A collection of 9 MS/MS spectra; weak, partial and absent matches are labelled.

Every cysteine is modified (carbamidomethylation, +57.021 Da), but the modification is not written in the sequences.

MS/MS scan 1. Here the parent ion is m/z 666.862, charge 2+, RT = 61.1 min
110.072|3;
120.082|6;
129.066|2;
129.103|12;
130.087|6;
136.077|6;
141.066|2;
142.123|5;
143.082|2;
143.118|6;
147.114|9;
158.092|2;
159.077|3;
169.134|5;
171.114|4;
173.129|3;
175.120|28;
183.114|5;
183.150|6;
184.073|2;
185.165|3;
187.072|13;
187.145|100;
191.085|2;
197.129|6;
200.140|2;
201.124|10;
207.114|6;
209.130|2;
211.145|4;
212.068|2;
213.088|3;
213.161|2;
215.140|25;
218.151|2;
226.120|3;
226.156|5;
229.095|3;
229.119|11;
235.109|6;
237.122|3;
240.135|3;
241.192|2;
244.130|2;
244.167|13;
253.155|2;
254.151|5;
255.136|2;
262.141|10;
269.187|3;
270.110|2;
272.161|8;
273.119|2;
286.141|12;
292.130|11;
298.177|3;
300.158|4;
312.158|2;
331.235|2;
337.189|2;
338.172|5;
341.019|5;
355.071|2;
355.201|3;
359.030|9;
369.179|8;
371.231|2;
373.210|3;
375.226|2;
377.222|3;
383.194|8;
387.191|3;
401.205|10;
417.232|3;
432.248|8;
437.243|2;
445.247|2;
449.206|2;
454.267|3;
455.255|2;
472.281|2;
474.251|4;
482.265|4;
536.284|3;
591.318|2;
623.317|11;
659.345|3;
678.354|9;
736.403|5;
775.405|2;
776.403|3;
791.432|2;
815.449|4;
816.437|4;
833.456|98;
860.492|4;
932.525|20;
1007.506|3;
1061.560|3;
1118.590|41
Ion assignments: 175.120 = y1 +R, 536.284 = y4 +FVD, 623.317 = y5 +S, 736.403 = y6 +I, 833.456 = y7 +P, 417.232 = y7++, 932.525 = y8 +V, 1061.560 = y9 +E, 1118.590 = y10 +G, 215.140 = b2 +TI, 272.161 = b3 +G, 401.205 = b4 +E, 158.092 = y1-NH3, 273.119 = y2-NH3, 815.449 = y7-H2O, 816.437 = y7-NH3, 197.129 = b2-H2O, 254.151 = b3-H2O, 383.194 = b4-H2O, 482.265 = b5-H2O, 187.145 = a2, 244.167 = a3, 373.210 = a4, 143.118 = internal-IG-CO, 159.077 = internal-GE-CO, 171.114 = internal-IG, 173.129 = internal-IS-CO, 183.114 = internal-IS-H2O, 183.150 = internal-PI-CO, 187.072 = internal-GE, 201.124 = internal-IS, 207.114 = internal-SF-CO, 211.145 = internal-PI, 229.119 = internal-EV, 235.109 = internal-SF, 286.141 = internal-GEV, 298.177 = internal-PIS, 300.158 = internal-IGE, 445.247 = internal-PISF, 449.206 = internal-SFVD, 659.345 = internal-PISFVD, 120.082 = imm F
Rank 1: TIGEVPISFVDR [99%]

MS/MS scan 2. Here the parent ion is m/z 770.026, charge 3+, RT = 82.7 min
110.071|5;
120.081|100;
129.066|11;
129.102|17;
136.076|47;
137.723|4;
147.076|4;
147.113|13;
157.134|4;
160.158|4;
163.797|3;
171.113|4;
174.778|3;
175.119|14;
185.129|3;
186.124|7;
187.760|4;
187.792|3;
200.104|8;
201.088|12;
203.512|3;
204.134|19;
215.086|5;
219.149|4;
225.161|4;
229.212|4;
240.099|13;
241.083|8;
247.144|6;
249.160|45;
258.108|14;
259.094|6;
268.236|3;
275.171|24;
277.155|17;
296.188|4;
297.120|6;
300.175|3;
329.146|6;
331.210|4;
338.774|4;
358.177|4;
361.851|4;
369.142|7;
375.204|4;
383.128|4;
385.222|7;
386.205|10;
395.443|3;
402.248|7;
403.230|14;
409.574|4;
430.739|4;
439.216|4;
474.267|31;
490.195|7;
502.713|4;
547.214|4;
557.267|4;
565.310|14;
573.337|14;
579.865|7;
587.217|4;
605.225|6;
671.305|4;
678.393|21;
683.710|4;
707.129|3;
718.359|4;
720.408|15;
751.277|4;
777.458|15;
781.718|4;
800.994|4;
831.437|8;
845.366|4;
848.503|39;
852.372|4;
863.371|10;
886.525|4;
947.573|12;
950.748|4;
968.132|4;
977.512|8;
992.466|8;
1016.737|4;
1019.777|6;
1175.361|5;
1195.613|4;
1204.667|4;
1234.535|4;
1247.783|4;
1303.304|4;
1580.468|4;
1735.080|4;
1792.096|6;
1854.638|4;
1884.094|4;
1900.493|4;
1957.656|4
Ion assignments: 147.113 = y1 +K, 204.134 = y2 +G, 275.171 = y3 +A, 403.230 = y4 +Q, 474.267 = y5 +A, 573.337 = y6 +V, 720.408 = y7 +F, 977.512 = y9 +EQ, 1195.613 = y11 +FA, 277.155 = b2 +YI, 129.102 = y1-H2O, 186.124 = y2-H2O, 385.222 = y4-H2O, 386.205 = y4-NH3, 831.437 = y8-NH3, 863.371 = b8-H2O, 249.160 = a2, 129.066 = internal-AG, 157.134 = internal-IA-CO, 171.113 = internal-VA, 185.129 = internal-IA, 200.104 = internal-AQ, 201.088 = internal-AE, 219.149 = internal-FV-CO, 240.099 = internal-EQ-H2O, 247.144 = internal-FV, 258.108 = internal-EQ, 329.146 = internal-AEQ, 375.204 = internal-QFV, 120.081 = imm F, 136.076 = imm Y
Rank 1: YIAGTMEDMTFAEQFVAQAGK [99%]

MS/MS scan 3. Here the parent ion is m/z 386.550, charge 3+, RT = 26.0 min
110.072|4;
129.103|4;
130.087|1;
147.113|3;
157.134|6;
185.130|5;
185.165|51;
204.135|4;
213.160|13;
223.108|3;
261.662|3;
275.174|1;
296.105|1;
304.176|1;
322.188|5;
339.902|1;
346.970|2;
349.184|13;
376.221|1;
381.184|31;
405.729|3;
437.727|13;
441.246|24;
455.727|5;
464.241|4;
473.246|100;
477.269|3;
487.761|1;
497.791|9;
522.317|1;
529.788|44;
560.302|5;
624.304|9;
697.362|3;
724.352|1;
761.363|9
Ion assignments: 147.113 = y1 +K, 204.135 = y2 +G, 275.174 = y3 +A, 376.221 = y4 +T, 477.269 = y5 +T, 624.304 = y6 +M(ox), 761.363 = y7 +H, 381.184 = y7++, 437.727 = y8++ +L, 473.246 = y9++ +A, 529.788 = y10++ +I, 213.160 = b2 +VI, 129.103 = y1-H2O, 130.087 = y1-NH3, 560.302 = y6-CH4SO, 697.362 = y7-CH4SO, 349.184 = y7-CH4SO++, 405.729 = y8-CH4SO++, 441.246 = y9-CH4SO++, 464.241 = y9-H2O++, 497.791 = y10-CH4SO++, 185.165 = a2, 157.134 = internal-IA-CO, 185.130 = internal-IA, 322.188 = internal-ALH, 110.072 = imm H
Rank 1: VIALHM(ox)TTAGK [99%]

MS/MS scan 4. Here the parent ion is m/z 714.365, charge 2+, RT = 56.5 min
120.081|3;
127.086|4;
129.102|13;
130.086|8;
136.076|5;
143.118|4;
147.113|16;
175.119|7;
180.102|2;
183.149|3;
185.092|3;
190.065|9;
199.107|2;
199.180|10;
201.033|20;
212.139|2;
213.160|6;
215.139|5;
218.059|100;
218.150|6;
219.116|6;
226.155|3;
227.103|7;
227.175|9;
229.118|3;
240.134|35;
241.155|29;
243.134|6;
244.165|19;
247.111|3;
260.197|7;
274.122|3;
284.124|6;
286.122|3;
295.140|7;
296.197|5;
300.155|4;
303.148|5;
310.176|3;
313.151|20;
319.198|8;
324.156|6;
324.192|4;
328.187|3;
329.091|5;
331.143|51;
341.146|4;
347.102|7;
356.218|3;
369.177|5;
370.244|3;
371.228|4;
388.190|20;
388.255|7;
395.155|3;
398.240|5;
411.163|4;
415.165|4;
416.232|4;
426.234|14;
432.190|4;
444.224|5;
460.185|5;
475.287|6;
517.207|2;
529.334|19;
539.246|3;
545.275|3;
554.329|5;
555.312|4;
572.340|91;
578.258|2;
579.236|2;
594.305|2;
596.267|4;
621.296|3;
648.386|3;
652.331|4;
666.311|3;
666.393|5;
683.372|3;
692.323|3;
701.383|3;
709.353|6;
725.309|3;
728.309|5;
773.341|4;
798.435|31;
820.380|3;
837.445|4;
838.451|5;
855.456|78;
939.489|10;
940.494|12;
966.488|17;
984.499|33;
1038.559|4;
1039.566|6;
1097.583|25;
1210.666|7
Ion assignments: 147.113 = y1 +K, 260.197 = y2 +L, 388.255 = y3 +Q, 475.287 = y4 +S, 572.340 = y5 +P, 701.383 = y6 +E, 798.435 = y7 +P, 855.456 = y8 +G, 984.499 = y9 +E, 1097.583 = y10 +L, 1210.666 = y11 +I, 218.059 = b2 +GC, 331.143 = b3 +I, 444.224 = b4 +L, 129.102 = y1-H2O, 130.086 = y1-NH3, 370.244 = y3-H2O, 371.228 = y3-NH3, 554.329 = y5-H2O, 555.312 = y5-NH3, 683.372 = y6-H2O, 837.445 = y8-H2O, 966.488 = y9-H2O, 190.065 = a2, 303.148 = a3, 416.232 = a4, 185.092 = internal-PS, 199.107 = internal-PE-CO, 199.180 = internal-IL-CO, 215.139 = internal-LE-CO, 227.103 = internal-PE, 227.175 = internal-IL, 243.134 = internal-LE, 274.122 = internal-CI, 284.124 = internal-EGP, 295.140 = internal-PSQ-H2O, 300.155 = internal-LEG, 313.151 = internal-PSQ, 324.156 = internal-PEP, 356.218 = internal-ILE, 426.234 = internal-PSQL, 539.246 = internal-PEPSQ, 652.331 = internal-PEPSQL
Rank 1: GCILEGPEPSQLK [99%]

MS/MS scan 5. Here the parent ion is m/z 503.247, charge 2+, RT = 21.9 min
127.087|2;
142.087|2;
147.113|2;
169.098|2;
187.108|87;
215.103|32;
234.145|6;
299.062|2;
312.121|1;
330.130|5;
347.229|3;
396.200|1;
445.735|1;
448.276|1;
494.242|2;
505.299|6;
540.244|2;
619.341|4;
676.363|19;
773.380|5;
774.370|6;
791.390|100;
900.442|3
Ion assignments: 147.113 = y1 +K, 234.145 = y2 +S, 347.229 = y3 +I, 448.276 = y4 +T, 505.299 = y5 +G, 619.341 = y6 +N, 676.363 = y7 +G, 791.390 = y8 +D, 396.200 = y8++, 445.735 = y9++ +V, 215.103 = b2 +DV, 330.130 = b3 +D, 773.380 = y8-H2O, 774.370 = y8-NH3, 312.121 = b3-H2O, 187.108 = a2, 494.242 = precursor-H2O++
Rank 1: DVDGNGTISK [99%]

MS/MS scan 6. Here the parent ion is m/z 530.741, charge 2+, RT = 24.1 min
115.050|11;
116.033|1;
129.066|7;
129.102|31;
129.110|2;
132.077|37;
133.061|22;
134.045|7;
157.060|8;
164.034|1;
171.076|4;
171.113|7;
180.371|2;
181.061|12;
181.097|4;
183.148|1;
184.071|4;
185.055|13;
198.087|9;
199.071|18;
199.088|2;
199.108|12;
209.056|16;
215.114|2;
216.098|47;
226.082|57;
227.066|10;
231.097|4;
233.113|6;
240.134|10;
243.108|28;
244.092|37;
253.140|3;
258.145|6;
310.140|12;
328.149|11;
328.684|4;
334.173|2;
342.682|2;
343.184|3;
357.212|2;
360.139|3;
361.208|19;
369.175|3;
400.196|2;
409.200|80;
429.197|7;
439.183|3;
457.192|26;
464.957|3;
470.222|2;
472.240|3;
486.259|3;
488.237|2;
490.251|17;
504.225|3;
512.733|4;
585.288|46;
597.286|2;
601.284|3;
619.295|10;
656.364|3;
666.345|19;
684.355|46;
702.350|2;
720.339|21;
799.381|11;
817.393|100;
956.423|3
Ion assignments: 134.045 = y1 +D, 233.113 = y2 +V, 361.208 = y3 +K, 490.251 = y4 +E, 619.295 = y5 +E, 720.339 = y6 +T, 817.393 = y7 +P, 409.200 = y7++, 244.092 = b2 +NQ(deam), 116.033 = y1-H2O, 472.240 = y4-H2O, 601.284 = y5-H2O, 799.381 = y7-H2O, 400.196 = y7-H2O++, 226.082 = b2-H2O, 227.066 = b2-NH3, 216.098 = a2, 171.113 = internal-PT-CO, 181.097 = internal-PT-H2O, 199.108 = internal-PT, 231.097 = internal-TE, 240.134 = internal-EK-H2O, 258.145 = internal-EK, 310.140 = internal-Q(deam)PT-H2O, 328.149 = internal-Q(deam)PT, 357.212 = internal-EKV, 360.139 = internal-TEE, 457.192 = internal-Q(deam)PTE, 486.259 = internal-EEKV, 488.237 = internal-TEEK, 585.288 = internal-PTEEK, 684.355 = internal-PTEEKV
Rank 1: NQ(deam)PTEEKVD [60%]; else N(deam)QPTEEKVD [40%]
Positional isomers that this scan does not fully resolve.

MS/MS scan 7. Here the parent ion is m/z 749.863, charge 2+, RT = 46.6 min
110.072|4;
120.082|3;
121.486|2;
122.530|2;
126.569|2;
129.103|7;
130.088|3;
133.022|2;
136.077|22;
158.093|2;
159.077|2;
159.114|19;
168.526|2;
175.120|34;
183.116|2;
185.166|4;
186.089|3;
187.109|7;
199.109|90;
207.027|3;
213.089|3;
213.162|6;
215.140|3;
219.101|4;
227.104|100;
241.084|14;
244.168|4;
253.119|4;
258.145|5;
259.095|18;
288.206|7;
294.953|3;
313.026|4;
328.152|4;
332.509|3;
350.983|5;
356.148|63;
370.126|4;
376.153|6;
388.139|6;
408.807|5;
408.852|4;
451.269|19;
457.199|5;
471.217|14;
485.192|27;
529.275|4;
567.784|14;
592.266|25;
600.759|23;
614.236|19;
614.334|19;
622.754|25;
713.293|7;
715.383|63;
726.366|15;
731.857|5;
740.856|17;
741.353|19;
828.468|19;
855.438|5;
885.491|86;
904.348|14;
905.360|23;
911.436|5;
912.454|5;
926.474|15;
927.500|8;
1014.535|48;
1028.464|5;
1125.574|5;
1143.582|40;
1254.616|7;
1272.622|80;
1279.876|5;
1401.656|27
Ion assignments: 175.120 = y1 +R, 288.206 = y2 +I, 451.269 = y3 +Y, 614.334 = y4 +Y, 715.383 = y5 +T, 828.468 = y6 +I, 885.491 = y7 +G, 1014.535 = y8 +E, 1143.582 = y9 +E, 1272.622 = y10 +E, 1401.656 = y11 +E, 227.104 = b2 +PE, 356.148 = b3 +E, 485.192 = b4 +E, 614.236 = b5 +E, 158.093 = y1-NH3, 1125.574 = y9-H2O, 1254.616 = y10-H2O, 199.109 = a2, 328.152 = a3, 457.199 = a4, 740.856 = precursor-H2O++, 741.353 = precursor-NH3++, 215.140 = internal-IT, 241.084 = internal-EE-H2O, 259.095 = internal-EE, 370.126 = internal-EEE-H2O, 388.139 = internal-EEE, 136.077 = imm Y
Rank 1: PEEEEGITYYIR [99%]

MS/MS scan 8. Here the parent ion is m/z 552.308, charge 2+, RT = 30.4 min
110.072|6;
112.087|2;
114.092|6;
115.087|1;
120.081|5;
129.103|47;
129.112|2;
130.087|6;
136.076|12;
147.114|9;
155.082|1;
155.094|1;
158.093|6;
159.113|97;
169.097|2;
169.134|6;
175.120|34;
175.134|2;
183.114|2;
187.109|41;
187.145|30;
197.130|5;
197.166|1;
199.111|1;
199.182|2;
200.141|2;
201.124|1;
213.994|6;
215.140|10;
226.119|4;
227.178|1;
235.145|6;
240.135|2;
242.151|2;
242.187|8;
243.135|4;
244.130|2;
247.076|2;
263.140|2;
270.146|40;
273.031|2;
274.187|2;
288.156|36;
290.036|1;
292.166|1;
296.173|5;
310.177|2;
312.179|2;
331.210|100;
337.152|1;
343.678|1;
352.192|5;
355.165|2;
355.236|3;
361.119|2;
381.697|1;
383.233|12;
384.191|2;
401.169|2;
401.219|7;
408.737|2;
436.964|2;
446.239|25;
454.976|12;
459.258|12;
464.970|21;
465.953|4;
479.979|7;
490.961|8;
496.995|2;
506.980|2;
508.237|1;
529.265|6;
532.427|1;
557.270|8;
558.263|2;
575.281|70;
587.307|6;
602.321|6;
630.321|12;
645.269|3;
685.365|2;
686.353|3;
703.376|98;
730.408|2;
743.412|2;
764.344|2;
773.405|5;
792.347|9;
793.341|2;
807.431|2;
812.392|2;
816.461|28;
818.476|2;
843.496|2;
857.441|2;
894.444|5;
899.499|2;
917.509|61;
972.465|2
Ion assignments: 175.120 = y1 +R, 274.187 = y2 +V, 331.210 = y3 +G, 446.239 = y4 +D, 575.281 = y5 +E, 703.376 = y6 +K, 352.192 = y6++, 816.461 = y7 +L, 408.737 = y7++, 917.509 = y8 +T, 459.258 = y8++, 187.109 = b2 +SV, 288.156 = b3 +T, 773.405 = b7, 158.093 = y1-NH3, 557.270 = y5-H2O, 685.365 = y6-H2O, 686.353 = y6-NH3, 343.678 = y6-NH3++, 899.499 = y8-H2O, 169.097 = b2-H2O, 270.146 = b3-H2O, 383.233 = b4-H2O, 159.113 = a2, 183.114 = internal-VT-H2O, 187.145 = internal-TL-CO, 197.130 = internal-TL-H2O, 201.124 = internal-VT, 215.140 = internal-TL, 242.187 = internal-LK, 401.169 = internal-EDGV, 112.087 = imm R-NH3
Rank 1: SVTLKEDGVR [99%]

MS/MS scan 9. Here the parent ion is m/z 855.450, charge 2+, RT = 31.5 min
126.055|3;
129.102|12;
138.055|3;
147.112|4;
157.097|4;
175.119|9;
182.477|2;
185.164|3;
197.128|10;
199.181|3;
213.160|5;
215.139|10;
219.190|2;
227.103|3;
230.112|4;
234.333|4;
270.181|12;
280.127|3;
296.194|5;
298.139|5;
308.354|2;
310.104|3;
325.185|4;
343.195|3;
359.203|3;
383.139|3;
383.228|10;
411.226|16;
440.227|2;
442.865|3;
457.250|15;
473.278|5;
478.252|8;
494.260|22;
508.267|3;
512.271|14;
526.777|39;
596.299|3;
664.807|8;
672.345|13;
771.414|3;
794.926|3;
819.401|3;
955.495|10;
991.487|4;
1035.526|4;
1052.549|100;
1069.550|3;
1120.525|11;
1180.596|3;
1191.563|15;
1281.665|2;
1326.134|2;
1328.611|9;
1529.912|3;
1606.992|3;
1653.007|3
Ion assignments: 175.119 = y1 +R, 457.250 = y4 +PGQ, 672.345 = y7 +SGA, 771.414 = y8 +V, 955.495 = y10 +PS, 478.252 = y10++, 1052.549 = y11 +P, 526.777 = y11++, 1180.596 = y12 +Q, 1281.665 = y13 +T, 440.227 = y4-NH3, 1035.526 = y11-NH3, 298.139 = b3-NH3, 411.226 = b4-NH3, 512.271 = b5-NH3, 185.164 = internal-VL-CO, 197.128 = internal-LT-H2O, 213.160 = internal-VL, 215.139 = internal-LT, 230.112 = internal-TQ, 325.185 = internal-LTQ-H2O, 343.195 = internal-LTQ
Rank 1: QSVLTQPPSVSGAPGQR at M+1 [50%]; else Q(deam)SVLTQPPSVSGAPGQR [35%]
Deamidation and a 13C precursor both add about 1 Da.

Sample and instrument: Species: Homo sapiens. Fragmentation was carried out by HCD.